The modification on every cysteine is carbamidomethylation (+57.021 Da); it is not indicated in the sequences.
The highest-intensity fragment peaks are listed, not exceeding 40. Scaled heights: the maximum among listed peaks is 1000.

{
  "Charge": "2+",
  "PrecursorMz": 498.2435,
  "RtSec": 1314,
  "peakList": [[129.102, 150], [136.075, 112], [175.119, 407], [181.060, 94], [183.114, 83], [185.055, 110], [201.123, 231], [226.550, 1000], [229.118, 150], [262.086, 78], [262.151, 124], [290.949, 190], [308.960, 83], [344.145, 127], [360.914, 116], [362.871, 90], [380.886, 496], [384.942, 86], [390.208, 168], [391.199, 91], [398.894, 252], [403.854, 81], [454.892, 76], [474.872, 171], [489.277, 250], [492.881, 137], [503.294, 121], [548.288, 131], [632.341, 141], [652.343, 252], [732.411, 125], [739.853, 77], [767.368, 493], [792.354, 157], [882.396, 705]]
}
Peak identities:
y1: 175.119
y2: 262.151
y3: 390.208
y4: 489.277
y5: 652.343
y6: 767.368
y7: 882.396
b2: 229.118
b3: 344.145
a2: 201.123
YVQ internal: 391.199
immonium Y: 136.075
Match: IDDYVQSR
ID confidence: 99%
Chemical formula: C42H66N12O16
Error: +0.5 ppm
Explained intensity: 43%
Backbone bonds with an ion: 7 of 7
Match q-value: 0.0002
Neutral mass: 994.472 Da
Stretches of unproven order: none

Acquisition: Sample from Fomitopsis pinicola. The sample was digested using trypsin. MS instrument: Orbitrap Exploris 480.